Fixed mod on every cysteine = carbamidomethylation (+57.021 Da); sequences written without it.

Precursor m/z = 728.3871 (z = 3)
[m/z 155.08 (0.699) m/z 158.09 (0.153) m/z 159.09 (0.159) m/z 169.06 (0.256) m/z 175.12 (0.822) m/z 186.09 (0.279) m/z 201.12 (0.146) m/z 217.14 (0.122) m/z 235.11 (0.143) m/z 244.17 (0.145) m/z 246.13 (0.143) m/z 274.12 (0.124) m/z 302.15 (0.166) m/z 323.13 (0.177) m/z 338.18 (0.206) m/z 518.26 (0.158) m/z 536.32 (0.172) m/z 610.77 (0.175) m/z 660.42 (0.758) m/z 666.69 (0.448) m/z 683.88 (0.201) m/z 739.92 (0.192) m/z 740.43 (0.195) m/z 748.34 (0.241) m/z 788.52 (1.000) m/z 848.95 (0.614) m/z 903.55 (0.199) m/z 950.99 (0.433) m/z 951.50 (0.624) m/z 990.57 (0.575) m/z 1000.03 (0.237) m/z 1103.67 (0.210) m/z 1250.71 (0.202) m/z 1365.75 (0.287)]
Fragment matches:
- 175.12: y1 +R
- 660.42: y5
- 788.52: y6 +K
- 903.55: y7 +D
- 990.57: y8 +S
- 1103.67: y9 +L
- 1250.71: y10 +F
- 1365.75: y11 +D
- 739.92: y12 2+ +L
- 848.95: y14 2+ +SM
- 950.99: y16 2+ +GF
- 666.69: y17 3+ +P
- 186.09: b2 +AN
- 169.06: b2-NH3
- 323.13: b4-NH3
- 158.09: a2
- 155.08: PG internal
- 201.12: LS internal
- 235.11: FS internal
- 302.15: PGF internal
- 740.43: y12 2+ iso1
Potential peptides:
- ANPGFSMLDFLSDKPFIKR, 0.99
Modified residues: none | Formula: C101H155N25O27S | Theoretical neutral mass: 2182.1245 Da | Cleavages seen: 12 of 18 | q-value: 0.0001 | Source protein: Adipocyte plasma membrane-associated protein (Apmap, Q9D7N9) | Location: 324-342 | Organism: Mus musculus | Measured neutral mass: 2182.139 Da | Order taken from the database: A1-N2, G4-F5, S6-M7, P15-K18

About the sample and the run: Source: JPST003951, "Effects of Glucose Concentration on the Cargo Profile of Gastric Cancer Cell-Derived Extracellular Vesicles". The sample originates from Mus musculus. Experimental condition: strain: GAN-KP gastric cancer cells; material: extracellular vesicles from conditioned medium. Protease for the digest: trypsin. Source instrument: Q Exactive.